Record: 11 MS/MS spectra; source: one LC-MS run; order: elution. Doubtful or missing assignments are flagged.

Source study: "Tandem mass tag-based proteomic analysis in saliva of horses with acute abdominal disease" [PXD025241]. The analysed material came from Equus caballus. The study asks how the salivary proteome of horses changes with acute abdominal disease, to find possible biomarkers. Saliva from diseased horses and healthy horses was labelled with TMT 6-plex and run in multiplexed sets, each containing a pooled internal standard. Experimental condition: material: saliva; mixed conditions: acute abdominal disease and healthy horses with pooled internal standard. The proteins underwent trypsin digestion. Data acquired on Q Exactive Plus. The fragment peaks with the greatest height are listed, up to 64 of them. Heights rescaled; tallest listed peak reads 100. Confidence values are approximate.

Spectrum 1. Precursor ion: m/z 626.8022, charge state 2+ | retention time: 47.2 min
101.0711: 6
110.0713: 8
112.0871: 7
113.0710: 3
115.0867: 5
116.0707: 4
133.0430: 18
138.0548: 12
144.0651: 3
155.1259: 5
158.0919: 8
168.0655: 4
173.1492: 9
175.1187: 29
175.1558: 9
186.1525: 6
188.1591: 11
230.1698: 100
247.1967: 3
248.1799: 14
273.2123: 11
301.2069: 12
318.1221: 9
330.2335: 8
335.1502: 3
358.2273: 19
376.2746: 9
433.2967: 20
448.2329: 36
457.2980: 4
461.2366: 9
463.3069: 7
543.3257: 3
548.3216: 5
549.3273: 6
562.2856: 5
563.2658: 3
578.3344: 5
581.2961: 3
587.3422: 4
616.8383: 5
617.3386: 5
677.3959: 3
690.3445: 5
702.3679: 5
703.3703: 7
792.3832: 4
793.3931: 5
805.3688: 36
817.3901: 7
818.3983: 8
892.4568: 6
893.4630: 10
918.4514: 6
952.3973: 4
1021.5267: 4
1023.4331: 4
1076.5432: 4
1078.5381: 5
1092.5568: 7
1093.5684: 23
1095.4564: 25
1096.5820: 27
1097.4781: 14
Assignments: 175.1187 -> y1 +R, 335.1502 -> y2 +C(cam), 448.2329 -> y3 +L, 563.2658 -> y4 +D, 952.3973 -> y7 +C(cam)TQ, 301.2069 -> b1 +(tmt)-A, 461.2366 -> b2 +C(cam), 562.2856 -> b3 +T, 690.3445 -> b4 +Q, 805.3688 -> b5 +D, 918.4514 -> b6 +L, 158.0919 -> y1-NH3, 318.1221 -> y2-NH3, 273.2123 -> a1, 101.0711 -> Imm-Q, 112.0871 -> Imm-R-NH3, 133.0430 -> Imm-C(cam), 230.1698 -> intact tag
Candidate sequences:
  (tmt)-AC(cam)TQDLC(cam)R [almost certain]
Mods: a TMT 6/10/11-plex tag on the N-terminus, carbamidomethylation on C2 and carbamidomethylation on C7
Precursor error: -0.3 ppm
Bonds covered: 7 of 7
Order taken from the database: none

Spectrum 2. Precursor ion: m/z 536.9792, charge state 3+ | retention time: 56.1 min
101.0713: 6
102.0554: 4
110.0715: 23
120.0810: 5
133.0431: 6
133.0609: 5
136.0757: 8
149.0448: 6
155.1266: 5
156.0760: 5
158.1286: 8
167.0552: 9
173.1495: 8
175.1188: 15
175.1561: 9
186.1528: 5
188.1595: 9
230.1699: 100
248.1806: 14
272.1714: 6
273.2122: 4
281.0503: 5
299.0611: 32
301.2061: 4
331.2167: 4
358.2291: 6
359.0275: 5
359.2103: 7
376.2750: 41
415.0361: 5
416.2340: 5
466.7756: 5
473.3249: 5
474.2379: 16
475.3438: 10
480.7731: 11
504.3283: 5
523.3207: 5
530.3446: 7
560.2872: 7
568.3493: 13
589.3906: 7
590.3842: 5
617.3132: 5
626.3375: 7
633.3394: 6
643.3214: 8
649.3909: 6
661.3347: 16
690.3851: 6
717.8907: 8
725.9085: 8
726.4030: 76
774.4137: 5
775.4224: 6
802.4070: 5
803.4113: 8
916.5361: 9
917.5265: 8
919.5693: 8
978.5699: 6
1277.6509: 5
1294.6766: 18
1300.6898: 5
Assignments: 376.2750 -> y1 +K(tmt), 649.3909 -> y3 +IC(cam), 568.3493 -> y5 2+ +K(tmt)E, 359.2103 -> b1 +(tmt)-E, 474.2379 -> b2 +D, 480.7731 -> b4 2+ +K(tmt)E, 331.2167 -> a1, 102.0554 -> Imm-E, 133.0431 -> Imm-C(cam), 230.1699 -> intact tag
Candidate sequences:
  (tmt)-EDK(tmt)EIC(cam)K(tmt) [about even]

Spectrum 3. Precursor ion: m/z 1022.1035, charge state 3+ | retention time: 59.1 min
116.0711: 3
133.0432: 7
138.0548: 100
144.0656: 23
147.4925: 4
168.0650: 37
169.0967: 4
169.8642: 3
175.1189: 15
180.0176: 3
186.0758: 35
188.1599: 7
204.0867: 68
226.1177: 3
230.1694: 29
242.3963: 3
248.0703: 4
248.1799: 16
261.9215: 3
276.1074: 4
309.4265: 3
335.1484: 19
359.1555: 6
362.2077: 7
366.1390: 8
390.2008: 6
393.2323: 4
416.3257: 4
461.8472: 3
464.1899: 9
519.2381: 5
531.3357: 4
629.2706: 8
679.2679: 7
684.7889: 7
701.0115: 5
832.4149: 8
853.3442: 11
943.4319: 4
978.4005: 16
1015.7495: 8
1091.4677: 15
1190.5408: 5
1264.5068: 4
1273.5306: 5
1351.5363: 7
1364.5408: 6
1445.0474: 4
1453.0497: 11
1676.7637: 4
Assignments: 175.1189 -> y1 +R, 335.1484 -> y2 +C(cam), 464.1899 -> y3 +E, 853.3442 -> y6 +PYE, 684.7889 -> y11 2+, 390.2008 -> b1 +(tmt)-C(cam), 519.2381 -> b2 +E, 679.2679 -> b3 +C(cam), 978.4005 -> b7, 1091.4677 -> b8 +L, 1190.5408 -> b9 +V, 1364.5408 -> b22 2+, 1351.5363 -> y11-NH3, 362.2077 -> a1, 1015.7495 -> p-NH3 3+, 133.0432 -> Imm-C(cam), 230.1694 -> intact tag
Candidate sequences:
  (tmt)-C(cam)EC(cam)GQGGLVSC(cam)QEGAAC(cam)RPYEEC(cam)R with an M+2 precursor [highly likely]
Mods: a TMT 6/10/11-plex tag on the N-terminus, carbamidomethylation on C1, carbamidomethylation on C3, carbamidomethylation on C11, carbamidomethylation on C17 and carbamidomethylation on C23
Bonds covered: 11 of 23
Order taken from the database: G4-G7, S10-E13, G14-R18, P19-E21

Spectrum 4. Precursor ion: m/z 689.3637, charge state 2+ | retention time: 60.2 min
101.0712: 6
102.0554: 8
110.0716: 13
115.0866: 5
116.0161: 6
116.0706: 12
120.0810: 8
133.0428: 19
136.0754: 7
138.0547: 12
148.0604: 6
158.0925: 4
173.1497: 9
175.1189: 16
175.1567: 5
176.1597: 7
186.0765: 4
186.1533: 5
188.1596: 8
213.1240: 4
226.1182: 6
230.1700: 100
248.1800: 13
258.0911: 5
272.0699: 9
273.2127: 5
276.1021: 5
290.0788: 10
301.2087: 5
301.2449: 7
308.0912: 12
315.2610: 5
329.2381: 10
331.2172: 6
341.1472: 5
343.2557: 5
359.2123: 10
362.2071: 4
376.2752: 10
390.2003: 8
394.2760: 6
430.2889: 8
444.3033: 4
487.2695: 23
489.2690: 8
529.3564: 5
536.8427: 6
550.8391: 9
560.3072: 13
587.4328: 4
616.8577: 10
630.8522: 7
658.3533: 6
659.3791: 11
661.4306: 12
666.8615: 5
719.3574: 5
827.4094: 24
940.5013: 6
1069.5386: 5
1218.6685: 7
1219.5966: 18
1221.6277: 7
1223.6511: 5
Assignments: 175.1189 -> y1 +R, 719.3574 -> y6, 390.2003 -> b1 +(tmt)-C(cam), 489.2690 -> b2 +V, 560.3072 -> b3 +A, 659.3791 -> b4 +V, 158.0925 -> y1-NH3, 362.2071 -> a1, 133.0428 -> Imm-C(cam), 230.1700 -> intact tag
Candidate sequences:
  (tmt)-C(cam)VAVPVSTC(cam)R [more likely than not]

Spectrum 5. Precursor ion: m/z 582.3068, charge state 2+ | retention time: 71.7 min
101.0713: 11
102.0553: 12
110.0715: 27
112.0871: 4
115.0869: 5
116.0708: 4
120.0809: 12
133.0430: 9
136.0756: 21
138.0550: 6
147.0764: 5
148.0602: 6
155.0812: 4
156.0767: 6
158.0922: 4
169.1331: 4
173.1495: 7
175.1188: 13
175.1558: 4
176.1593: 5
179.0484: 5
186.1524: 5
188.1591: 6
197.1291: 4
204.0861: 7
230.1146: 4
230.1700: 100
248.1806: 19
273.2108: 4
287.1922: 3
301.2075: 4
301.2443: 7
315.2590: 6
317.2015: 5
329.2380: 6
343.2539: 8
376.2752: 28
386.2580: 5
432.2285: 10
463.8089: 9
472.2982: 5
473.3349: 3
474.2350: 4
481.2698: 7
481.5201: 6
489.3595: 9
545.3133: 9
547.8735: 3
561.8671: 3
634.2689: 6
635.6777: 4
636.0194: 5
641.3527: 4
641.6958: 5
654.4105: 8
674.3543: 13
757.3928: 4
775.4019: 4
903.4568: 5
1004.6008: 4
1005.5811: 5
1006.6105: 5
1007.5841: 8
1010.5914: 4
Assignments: 148.0602 -> y1 +E, 317.2015 -> b1 +(tmt)-S, 432.2285 -> b2 +D, 545.3133 -> b3 +L, 674.3543 -> b4 +E, 775.4019 -> b5 +T, 903.4568 -> b6 +Q, 757.3928 -> b5-H2O, 101.0713 -> Imm-Q, 102.0553 -> Imm-E, 230.1700 -> intact tag
Candidate sequences:
  (tmt)-SDLETQIE [highly likely]
Mods: a TMT 6/10/11-plex tag on the N-terminus
Precursor error: +6.0 ppm
Bonds covered: 7 of 7
Order taken from the database: none

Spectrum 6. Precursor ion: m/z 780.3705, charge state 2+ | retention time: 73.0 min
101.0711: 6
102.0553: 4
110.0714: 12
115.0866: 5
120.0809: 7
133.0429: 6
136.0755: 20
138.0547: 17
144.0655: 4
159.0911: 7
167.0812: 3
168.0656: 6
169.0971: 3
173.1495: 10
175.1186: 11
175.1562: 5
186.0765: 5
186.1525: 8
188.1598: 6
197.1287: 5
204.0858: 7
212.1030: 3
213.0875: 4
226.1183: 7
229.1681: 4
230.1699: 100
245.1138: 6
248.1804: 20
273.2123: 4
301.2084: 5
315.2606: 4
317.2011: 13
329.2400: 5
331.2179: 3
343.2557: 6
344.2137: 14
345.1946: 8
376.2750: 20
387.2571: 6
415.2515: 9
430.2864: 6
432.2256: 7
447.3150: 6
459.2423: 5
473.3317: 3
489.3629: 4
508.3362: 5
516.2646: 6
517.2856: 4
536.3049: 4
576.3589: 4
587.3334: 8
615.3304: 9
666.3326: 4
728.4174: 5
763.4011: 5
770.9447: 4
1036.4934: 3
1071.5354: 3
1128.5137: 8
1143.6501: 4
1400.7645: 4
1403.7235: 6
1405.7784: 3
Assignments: 175.1186 -> y1 +R, 1128.5137 -> y9, 317.2011 -> b1 +(tmt)-S, 432.2256 -> b2 +D, 1036.4934 -> b8, 102.0553 -> Imm-E, 136.0755 -> Imm-Y, 159.0911 -> Imm-W, 230.1699 -> intact tag
Candidate sequences:
  (tmt)-SDGPGTYEYWR [less likely]

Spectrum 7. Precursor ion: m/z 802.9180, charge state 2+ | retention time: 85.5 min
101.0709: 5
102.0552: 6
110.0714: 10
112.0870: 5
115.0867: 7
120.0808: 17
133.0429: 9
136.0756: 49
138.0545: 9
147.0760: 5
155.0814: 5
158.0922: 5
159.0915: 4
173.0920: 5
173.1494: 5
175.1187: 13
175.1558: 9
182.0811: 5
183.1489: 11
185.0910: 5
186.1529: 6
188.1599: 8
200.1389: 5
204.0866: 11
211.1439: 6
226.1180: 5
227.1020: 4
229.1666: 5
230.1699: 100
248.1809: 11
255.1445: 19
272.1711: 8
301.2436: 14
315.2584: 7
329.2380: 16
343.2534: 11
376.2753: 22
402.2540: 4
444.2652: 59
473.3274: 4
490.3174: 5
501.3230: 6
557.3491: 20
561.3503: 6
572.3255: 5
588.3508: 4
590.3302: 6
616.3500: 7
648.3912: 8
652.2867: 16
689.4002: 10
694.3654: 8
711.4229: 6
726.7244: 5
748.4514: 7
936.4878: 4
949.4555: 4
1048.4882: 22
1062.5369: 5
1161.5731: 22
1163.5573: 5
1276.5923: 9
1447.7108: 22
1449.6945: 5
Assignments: 175.1187 -> y1 +R, 272.1711 -> y2 +P, 652.2867 -> y5 +GC(cam)Y, 1048.4882 -> y9, 1161.5731 -> y10 +L, 1276.5923 -> y11 +D, 329.2380 -> b1 +(tmt)-V, 444.2652 -> b2 +D, 557.3491 -> b3 +L, 711.4229 -> b5 +PG, 158.0922 -> y1-NH3, 255.1445 -> y2-NH3, 301.2436 -> a1, 102.0552 -> Imm-E, 112.0870 -> Imm-R-NH3, 133.0429 -> Imm-C(cam), 136.0756 -> Imm-Y, 230.1699 -> intact tag
Candidate sequences:
  (tmt)-VDLPGLEGC(cam)YPR [almost certain]
Mods: a TMT 6/10/11-plex tag on the N-terminus and carbamidomethylation on C9
Precursor error: -1.0 ppm
Bonds covered: 7 of 11
Order taken from the database: P4-G5, L6-E7, G8-Y10

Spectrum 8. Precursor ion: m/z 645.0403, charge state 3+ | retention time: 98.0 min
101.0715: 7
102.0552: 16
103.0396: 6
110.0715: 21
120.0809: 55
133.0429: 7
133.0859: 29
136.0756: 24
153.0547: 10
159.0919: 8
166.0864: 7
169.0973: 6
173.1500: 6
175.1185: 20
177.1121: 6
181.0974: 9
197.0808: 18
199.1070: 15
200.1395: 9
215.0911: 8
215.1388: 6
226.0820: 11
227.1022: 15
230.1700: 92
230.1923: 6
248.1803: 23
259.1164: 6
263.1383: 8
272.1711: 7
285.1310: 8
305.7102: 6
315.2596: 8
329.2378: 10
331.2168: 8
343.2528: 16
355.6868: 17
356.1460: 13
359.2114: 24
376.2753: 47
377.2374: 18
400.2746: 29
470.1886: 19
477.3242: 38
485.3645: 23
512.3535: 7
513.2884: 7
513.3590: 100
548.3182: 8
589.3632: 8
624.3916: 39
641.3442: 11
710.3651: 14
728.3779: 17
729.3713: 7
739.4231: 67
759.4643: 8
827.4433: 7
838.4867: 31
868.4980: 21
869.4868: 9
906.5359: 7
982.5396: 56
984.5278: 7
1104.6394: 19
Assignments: 175.1185 -> y1 +R, 589.3632 -> y5, 759.4643 -> y7 +AV, 906.5359 -> y8 +F, 1104.6394 -> y10 +PT, 359.2114 -> b1 +(tmt)-E, 513.2884 -> b3 +PG, 641.3442 -> b4 +Q, 728.3779 -> b5 +S, 827.4433 -> b6 +V, 710.3651 -> b5-H2O, 331.2168 -> a1, 101.0715 -> Imm-Q, 102.0552 -> Imm-E, 120.0809 -> Imm-F, 230.1700 -> intact tag
Candidate sequences:
  (tmt)-EPGQSVPTFAVTSLLR with an M+2 precursor [highly likely]
Mods: a TMT 6/10/11-plex tag on the N-terminus
Bonds covered: 9 of 15
Order taken from the database: P2-G3, P7-T8, A10-V11, T12-L15

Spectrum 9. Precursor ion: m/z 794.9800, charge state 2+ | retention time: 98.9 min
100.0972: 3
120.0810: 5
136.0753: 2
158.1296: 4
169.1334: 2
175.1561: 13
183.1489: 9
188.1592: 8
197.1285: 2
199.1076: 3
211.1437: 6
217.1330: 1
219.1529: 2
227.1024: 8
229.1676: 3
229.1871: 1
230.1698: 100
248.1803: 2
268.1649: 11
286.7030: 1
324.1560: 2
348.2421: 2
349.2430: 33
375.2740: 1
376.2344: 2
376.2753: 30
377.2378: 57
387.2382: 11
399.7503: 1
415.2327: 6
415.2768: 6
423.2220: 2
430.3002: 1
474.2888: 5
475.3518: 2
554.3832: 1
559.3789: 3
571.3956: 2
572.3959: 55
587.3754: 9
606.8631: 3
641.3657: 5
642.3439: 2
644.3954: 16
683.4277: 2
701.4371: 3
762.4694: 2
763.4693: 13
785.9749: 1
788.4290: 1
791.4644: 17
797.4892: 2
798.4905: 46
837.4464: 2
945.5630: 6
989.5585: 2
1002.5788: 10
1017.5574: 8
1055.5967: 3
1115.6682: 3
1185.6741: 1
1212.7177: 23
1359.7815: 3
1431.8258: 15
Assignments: 376.2753 -> y1 +K(tmt), 572.3959 -> y3 +PV, 701.4371 -> y4 +E, 798.4905 -> y5 +P, 399.7503 -> y5 2+, 945.5630 -> y6 +F, 1002.5788 -> y7 +G, 1115.6682 -> y8 +L, 1212.7177 -> y9 +P, 606.8631 -> y9 2+, 377.2378 -> b1 +(tmt)-F, 474.2888 -> b2 +P, 587.3754 -> b3 +L, 644.3954 -> b4 +G, 791.4644 -> b5 +F, 1017.5574 -> b7 +PE, 554.3832 -> y3-H2O, 683.4277 -> y4-H2O, 349.2430 -> a1, 559.3789 -> a3, 763.4693 -> a5, 989.5585 -> a7, 785.9749 -> p-H2O 2+, 169.1334 -> int. PV-CO, 183.1489 -> int. PL-CO, 197.1285 -> int. PV, 199.1076 -> int. PE-CO, 211.1437 -> int. PL, 227.1024 -> int. PE, 268.1649 -> int. PLG, 324.1560 -> int. PEP, 415.2327 -> int. PLGF, 423.2220 -> int. PEPV, 120.0810 -> Imm-F, 230.1698 -> intact tag
Candidate sequences:
  (tmt)-FPLGFPEPVK(tmt) [almost certain]
Mods: a TMT 6/10/11-plex tag on the N-terminus and a TMT 6/10/11-plex tag on K10
Precursor error: +1.5 ppm
Bonds covered: 8 of 9
Order taken from the database: P8-V9

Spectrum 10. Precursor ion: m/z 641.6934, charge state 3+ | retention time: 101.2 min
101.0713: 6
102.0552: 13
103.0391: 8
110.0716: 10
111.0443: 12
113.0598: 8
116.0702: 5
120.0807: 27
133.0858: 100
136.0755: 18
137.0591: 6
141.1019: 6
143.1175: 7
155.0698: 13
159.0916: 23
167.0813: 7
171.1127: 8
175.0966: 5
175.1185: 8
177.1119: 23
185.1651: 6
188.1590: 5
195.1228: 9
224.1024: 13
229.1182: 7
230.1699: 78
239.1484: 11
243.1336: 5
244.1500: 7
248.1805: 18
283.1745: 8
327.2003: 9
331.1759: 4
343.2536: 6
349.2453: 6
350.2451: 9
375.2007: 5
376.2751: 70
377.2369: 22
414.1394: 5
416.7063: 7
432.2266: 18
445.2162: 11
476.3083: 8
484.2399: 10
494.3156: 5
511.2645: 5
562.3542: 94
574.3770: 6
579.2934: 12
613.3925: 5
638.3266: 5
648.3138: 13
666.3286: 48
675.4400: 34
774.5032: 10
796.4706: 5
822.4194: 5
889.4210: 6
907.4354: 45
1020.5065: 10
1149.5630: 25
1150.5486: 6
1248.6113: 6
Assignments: 376.2751 -> y1 +K(tmt), 562.3542 -> y2 +W, 675.4400 -> y3 +I, 774.5032 -> y4 +V, 432.2266 -> b2 +(tmt)-SD, 579.2934 -> b3 +F, 666.3286 -> b4 +S, 907.4354 -> b7 +PSG, 1020.5065 -> b8 +L, 1149.5630 -> b9 +E, 1248.6113 -> b10 +V, 648.3138 -> b4-H2O, 889.4210 -> b7-H2O, 143.1175 -> int. GL-CO, 171.1127 -> int. GL, 229.1182 -> int. EV, 243.1336 -> int. LE, 484.2399 -> int. PSGLE, 102.0552 -> Imm-E, 120.0807 -> Imm-F, 159.0916 -> Imm-W, 230.1699 -> intact tag
Candidate sequences:
  (tmt)-SDFSPSGLEVIWK(tmt) [almost certain]
Mods: a TMT 6/10/11-plex tag on the N-terminus and a TMT 6/10/11-plex tag on K13
Precursor error: +1.5 ppm
Bonds covered: 9 of 12
Order taken from the database: S1-D2, P5-G7

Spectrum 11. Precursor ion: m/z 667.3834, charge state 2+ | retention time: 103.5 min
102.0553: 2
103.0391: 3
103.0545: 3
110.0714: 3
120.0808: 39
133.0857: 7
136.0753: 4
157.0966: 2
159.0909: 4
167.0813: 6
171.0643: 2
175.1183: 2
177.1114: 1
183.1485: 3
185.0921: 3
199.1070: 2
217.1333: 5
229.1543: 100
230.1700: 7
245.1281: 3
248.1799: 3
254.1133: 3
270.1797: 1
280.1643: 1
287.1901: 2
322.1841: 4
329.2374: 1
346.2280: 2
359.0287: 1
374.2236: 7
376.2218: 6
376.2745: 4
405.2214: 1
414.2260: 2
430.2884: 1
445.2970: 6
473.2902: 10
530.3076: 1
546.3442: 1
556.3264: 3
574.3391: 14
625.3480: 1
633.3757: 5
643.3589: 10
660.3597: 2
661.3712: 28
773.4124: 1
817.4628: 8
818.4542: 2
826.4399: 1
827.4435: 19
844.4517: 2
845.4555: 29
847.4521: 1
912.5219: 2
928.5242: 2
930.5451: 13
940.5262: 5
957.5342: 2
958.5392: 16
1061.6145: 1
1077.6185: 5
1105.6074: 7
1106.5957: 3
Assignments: 229.1543 -> y2 +PL, 376.2218 -> y3 +F, 287.1901 -> b1 +(tmt)-G, 374.2236 -> b2 +S, 473.2902 -> b3 +V, 574.3391 -> b4 +T, 661.3712 -> b5 +S, 845.4555 -> b7 +PS, 958.5392 -> b8 +I, 1105.6074 -> b9 +F, 556.3264 -> b4-H2O, 643.3589 -> b5-H2O, 827.4435 -> b7-H2O, 940.5262 -> b8-H2O, 346.2280 -> a2, 445.2970 -> a3, 546.3442 -> a4, 633.3757 -> a5, 817.4628 -> a7, 930.5451 -> a8, 1077.6185 -> a9, 157.0966 -> int. SP-CO, 167.0813 -> int. SP-H2O, 185.0921 -> int. SP, 217.1333 -> int. FP-CO, 245.1281 -> int. FP, 120.0808 -> Imm-F, 230.1700 -> intact tag
Candidate sequences:
  (tmt)-GSVTSPSIFPL [almost certain]
Mods: a TMT 6/10/11-plex tag on the N-terminus
Precursor error: +2.3 ppm
Bonds covered: 8 of 10
Order taken from the database: P6-S7, P10-L11